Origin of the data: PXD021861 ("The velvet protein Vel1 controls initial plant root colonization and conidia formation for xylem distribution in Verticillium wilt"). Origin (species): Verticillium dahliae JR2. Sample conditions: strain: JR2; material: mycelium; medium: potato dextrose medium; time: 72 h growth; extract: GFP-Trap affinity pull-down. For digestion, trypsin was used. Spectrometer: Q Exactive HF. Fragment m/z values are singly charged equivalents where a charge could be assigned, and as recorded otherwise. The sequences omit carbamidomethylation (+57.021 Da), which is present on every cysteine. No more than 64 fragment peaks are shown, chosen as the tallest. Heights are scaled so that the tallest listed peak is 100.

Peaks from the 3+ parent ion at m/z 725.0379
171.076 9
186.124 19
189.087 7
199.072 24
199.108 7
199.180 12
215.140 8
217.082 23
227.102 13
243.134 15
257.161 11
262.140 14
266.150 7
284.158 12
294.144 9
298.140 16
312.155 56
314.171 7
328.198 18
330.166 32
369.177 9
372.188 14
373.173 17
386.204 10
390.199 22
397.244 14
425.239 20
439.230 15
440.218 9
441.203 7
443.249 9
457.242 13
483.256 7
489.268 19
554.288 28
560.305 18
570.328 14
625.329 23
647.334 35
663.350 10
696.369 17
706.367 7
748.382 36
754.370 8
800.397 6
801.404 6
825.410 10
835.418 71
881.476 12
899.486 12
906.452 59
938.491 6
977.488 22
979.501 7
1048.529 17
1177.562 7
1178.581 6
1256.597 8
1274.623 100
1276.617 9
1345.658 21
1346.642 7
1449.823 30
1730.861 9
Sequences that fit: {"ESIIEAGKAPEAAASTSAVQDK": "99%"}
Modifications: none
Chemical formula: C91H153N25O36
Calculated mass: 2172.0910 Da
Mass error: +0.4 ppm
Explained intensity: 76%
Bond coverage: 17 of 21
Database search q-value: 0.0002
Residues the ladder does not order: E1-S2, A6-K8, D21-K22
Ions assigned:
- 186.124: int. GK
- 189.087: a2
- 199.072: b2-H2O
- 199.108: int. PE-CO
- 215.140: int. IE-CO
- 217.082: b2
- 227.102: int. PE
- 243.134: int. IE
- 257.161: int. AGK
- 262.140: y2
- 298.140: int. APE
- 312.155: b3-H2O
- 314.171: int. IEA
- 328.198: int. AGKA
- 330.166: b3
- 369.177: int. APEA
- 372.188: y3-H2O
- 373.173: y3-NH3
- 386.204: int. EAGK
- 390.199: y3
- 425.239: b4-H2O
- 443.249: b4
- 489.268: y4
- 554.288: b5-H2O
- 560.305: y5
- 647.334: y6
- 748.382: y7
- 801.404: y17++
- 835.418: y8
- 881.476: b9-H2O
- 899.486: b9
- 906.452: y9
- 977.488: y10
- 979.501: b10-NH3
- 1048.529: y11
- 1177.562: y12
- 1256.597: y13-H2O
- 1274.623: y13
- 1345.658: y14
- 1730.861: y18